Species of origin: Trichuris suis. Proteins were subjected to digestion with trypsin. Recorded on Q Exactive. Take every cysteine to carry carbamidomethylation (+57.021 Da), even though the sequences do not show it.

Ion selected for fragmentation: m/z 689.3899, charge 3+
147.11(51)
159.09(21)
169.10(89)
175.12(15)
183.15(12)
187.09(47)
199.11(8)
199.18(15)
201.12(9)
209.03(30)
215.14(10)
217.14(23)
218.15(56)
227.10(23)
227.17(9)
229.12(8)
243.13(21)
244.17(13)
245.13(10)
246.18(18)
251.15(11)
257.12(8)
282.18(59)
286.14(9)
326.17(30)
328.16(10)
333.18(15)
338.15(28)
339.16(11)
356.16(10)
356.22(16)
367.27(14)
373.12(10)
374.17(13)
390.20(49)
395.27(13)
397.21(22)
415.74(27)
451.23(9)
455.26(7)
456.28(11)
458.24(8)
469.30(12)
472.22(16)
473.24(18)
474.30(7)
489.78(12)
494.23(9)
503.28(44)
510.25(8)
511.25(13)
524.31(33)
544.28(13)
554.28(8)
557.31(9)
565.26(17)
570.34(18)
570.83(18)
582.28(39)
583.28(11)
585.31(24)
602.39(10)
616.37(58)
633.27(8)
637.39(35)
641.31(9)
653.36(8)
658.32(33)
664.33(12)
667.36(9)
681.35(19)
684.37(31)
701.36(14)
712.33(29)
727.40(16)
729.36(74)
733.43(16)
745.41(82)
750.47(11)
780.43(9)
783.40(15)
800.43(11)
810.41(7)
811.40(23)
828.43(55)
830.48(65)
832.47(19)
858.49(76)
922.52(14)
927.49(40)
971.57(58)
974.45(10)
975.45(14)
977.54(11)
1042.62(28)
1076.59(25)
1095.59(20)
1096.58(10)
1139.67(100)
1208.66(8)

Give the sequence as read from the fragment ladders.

Precursor neutral mass is 2065.148 Da (m/z 689.3899, charge state 3+).

y fragments, read from the C-terminus, starting with one water and one proton (19.018):
y1 147.11: +128.09 = K
y2 218.15: +71.04 = A
y3 333.18: +115.03 = D
y4 390.20: +57.02 = G
y5 503.28: +113.08 = L/I
y6 616.37: +113.09 = L/I
y7 745.41: +129.04 = E
y8 858.49: +113.08 = L/I
y9 971.57: +113.08 = L/I
y10 1042.62: +71.05 = A
y11 1139.67: +97.05 = P
From the end of the y ladder to the whole peptide (MH+): 926.49 = a gap of unknown composition

From a start of one proton (1.007), the b ions read from the N-terminal end:
b2 245.13: +244.12 = a gap (could be F + P, or L/I + M, in either order)
b3 374.17: +129.04 = E
b4 473.24: +99.07 = V
b5 544.28: +71.04 = A
b6 658.32: +114.04 = N
b7 729.36: +71.04 = A
b8 828.43: +99.07 = V
b9 927.49: +99.06 = V
b11 1095.59: +168.10 = a gap (could be A + P, in either order)
b12 1208.66: +113.07 = L/I

What the steps support is <244.12>EVANAVVPALLELLGDAK; they leave the rest open. Each L may be isoleucine.

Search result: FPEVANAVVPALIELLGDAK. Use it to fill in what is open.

244.12: FP, 244.121 by calculation
Total: 2065.146 Da calculated, 2065.148 Da from the precursor.

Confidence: 0.99
Peaks accounted for: 147.11 y1 +K, 218.15 y2 +A, 333.18 y3 +D, 390.20 y4 +G, 503.28 y5 +L, 616.37 y6 +L, 745.41 y7 +E, 858.49 y8 +I, 971.57 y9 +L, 1042.62 y10 +A, 1139.67 y11 +P, 570.34 y11++, 245.13 b2 +FP, 374.17 b3 +E, 473.24 b4 +V, 544.28 b5 +A, 658.32 b6 +N, 729.36 b7 +A, 828.43 b8 +V, 927.49 b9 +V, 1095.59 b11 +PA, 1208.66 b12 +L, 201.12 y2-NH3, 187.09 y4-NH3++, 727.40 y7-H2O, 356.16 b3-H2O, 712.33 b7-NH3, 810.41 b8-H2O, 811.40 b8-NH3, 217.14 a2, 701.36 a7, 800.43 a8, 169.10 int(PA), 199.11 int(PE-CO), 199.18 int(LI-CO), 215.14 int(IE-CO), 227.10 int(PE), 227.17 int(LI), 243.13 int(IE), 257.12 int(ANA), 282.18 int(PAL), 286.14 int(LGD), 326.17 int(PEV), 356.22 int(LIE), 395.27 int(PALI), 397.21 int(PEVA), 469.30 int(LIEL), 511.25 int(PEVAN), 524.31 int(PALIE), 582.28 int(PEVANA), 637.39 int(PALIEL)